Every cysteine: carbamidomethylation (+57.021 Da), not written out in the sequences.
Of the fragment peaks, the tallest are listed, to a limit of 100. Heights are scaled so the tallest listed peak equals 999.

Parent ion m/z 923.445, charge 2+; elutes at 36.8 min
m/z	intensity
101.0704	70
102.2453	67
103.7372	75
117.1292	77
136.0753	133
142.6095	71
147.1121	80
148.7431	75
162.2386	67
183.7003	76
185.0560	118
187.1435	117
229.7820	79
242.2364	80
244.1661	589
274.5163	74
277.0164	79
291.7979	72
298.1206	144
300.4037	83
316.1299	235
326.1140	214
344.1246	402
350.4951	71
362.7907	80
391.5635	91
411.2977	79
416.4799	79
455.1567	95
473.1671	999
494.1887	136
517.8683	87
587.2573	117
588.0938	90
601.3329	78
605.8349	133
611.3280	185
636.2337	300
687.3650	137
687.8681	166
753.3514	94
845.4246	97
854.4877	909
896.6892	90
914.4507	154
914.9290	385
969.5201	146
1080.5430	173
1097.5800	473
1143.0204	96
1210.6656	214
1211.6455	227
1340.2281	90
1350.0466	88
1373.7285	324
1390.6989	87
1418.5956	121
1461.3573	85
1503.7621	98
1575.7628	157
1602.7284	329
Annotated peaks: immonium Q 101.0704; immonium Y 136.0753; y1 147.1121; y2 244.1661; a2 316.1299; b2-H2O 326.1140; b2 344.1246; b3-H2O 455.1567; b3 473.1671; y5 601.3329; y10++ 605.8349; int(PRTQQ) 611.3280; b4 636.2337; y11++ 687.3650; y11++ isotope 687.8681; y7 854.4877; precursor-H2O++ 914.4507; precursor-NH3++ 914.9290; y8 969.5201; y9-NH3 1080.5430; y9 1097.5800; y10 1210.6656; y11 1373.7285; b12 1602.7284
Interpretation: [Acetyl]-DWEYIQDPRTQQPK (prob. 99%)
Mods: acetylation on the N-terminus | Calculated monoisotopic mass: 1844.8693 Da | Protein match: Neuropilin-2 (NRP2, O60462) | Protein's organism: Homo sapiens | Stretches of unproven order: D1-W2, P8-R9, T10-Q12

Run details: Sampled organism(s): Homo sapiens. Protease used: trypsin. Note that fragmentation was by HCD.